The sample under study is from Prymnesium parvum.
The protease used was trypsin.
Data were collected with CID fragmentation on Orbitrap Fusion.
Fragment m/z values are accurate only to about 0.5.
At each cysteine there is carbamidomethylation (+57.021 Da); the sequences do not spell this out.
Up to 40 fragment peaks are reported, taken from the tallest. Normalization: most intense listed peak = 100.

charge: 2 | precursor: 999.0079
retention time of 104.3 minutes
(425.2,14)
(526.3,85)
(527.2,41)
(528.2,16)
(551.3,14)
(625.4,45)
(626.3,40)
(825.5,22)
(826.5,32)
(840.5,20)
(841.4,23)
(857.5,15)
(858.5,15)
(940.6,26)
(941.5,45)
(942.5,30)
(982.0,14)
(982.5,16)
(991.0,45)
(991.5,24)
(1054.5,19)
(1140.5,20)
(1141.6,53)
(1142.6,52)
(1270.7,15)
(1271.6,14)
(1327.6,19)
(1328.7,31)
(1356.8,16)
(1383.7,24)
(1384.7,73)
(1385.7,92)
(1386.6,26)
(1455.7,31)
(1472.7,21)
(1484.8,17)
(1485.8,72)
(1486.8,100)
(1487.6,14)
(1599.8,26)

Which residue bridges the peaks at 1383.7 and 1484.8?
The spacing comes out at 101.1. That corresponds to threonine (T), residue mass 101.0.

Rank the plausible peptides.
LTNALTGGESLDSLVTSYR
Probability correct: 0.99
Next best: none close

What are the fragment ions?
526.3 -> y4; 625.4 -> y5; 991.0 -> parent-NH3++; 940.6 -> y8; 1383.7 -> y13; 825.5 -> y7; 840.5 -> b9-NH3; 1140.5 -> y10; 1484.8 -> y14; 857.5 -> b9; 425.2 -> y3

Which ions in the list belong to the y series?
y3, y4, y5, y7, y8, y10, y13 and y14.

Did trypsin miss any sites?
None present.

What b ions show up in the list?
b9.

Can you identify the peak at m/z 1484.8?
The ion observed at m/z 1484.8 is y14. It represents the last 14 residues (TGGESLDSLVTSYR), charge 1+.